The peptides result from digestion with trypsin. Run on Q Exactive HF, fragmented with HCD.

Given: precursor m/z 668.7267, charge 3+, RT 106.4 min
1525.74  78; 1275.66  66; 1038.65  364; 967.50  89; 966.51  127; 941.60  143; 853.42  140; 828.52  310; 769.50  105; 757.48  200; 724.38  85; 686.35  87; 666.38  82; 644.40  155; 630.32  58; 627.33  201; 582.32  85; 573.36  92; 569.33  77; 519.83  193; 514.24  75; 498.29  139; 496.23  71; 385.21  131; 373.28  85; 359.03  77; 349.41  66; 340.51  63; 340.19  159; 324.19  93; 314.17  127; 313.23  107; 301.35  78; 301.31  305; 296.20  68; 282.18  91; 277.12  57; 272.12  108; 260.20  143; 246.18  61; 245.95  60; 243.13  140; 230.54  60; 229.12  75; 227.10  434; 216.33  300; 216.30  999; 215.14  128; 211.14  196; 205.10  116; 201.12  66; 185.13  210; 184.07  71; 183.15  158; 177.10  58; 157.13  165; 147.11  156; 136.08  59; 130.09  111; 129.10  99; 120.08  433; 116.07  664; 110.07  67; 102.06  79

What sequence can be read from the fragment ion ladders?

The precursor, m/z 668.7267 with charge state 3+, has neutral mass 2003.158 Da.

y ions, from the C-terminus, starting at water plus a proton (19.018):
y1 147.11: +128.09 = K
y2 260.20: +113.09 = L/I
y3 373.28: +113.08 = L/I
y5 573.36: +200.08 = a gap, perhaps A + E, or C + P
y6 644.40: +71.04 = A
y7 757.48: +113.08 = L/I
y8 828.52: +71.04 = A
y9 941.60: +113.08 = L/I
y10 1038.65: +97.05 = P
From the final y ion to the full peptide (MH+): 965.52 = an open gap

b ions read from the N-terminal end; the starting point is a proton (1.007):
b2 185.13: +184.12 = a gap, perhaps A + L/I
b3 314.17: +129.04 = E
b4 385.21: +71.04 = A
b5 498.29: +113.08 = L/I
b6 627.33: +129.04 = E
b7 724.38: +97.05 = P
b8 853.42: +129.04 = E
b9 966.51: +113.09 = L/I

Putting the steps together: (184.12 Da)EALEPELPLALA(200.08 Da)LLK. This is not a full sequence. I and L are not distinguished.

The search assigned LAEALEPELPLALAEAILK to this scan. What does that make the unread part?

Gap 184.12 -> LA (184.121)
Gap 200.08 -> EA (200.080)
Total: 2003.155 Da calculated, 2003.158 Da from the precursor.

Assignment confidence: very high, 99%
Assignments:
102.06	imm(E)
129.10	y1-H2O
130.09	y1-NH3
147.11	y1
157.13	a2
185.13	b2
260.20	y2
272.12	AEA internal
282.18	PLA internal
314.17	b3
340.19	LEP internal
373.28	y3
385.21	b4
498.29	b5
519.83	y10 2+
573.36	y5
627.33	b6
644.40	y6
724.38	b7
757.48	y7
828.52	y8
853.42	b8
941.60	y9
966.51	b9
1038.65	y10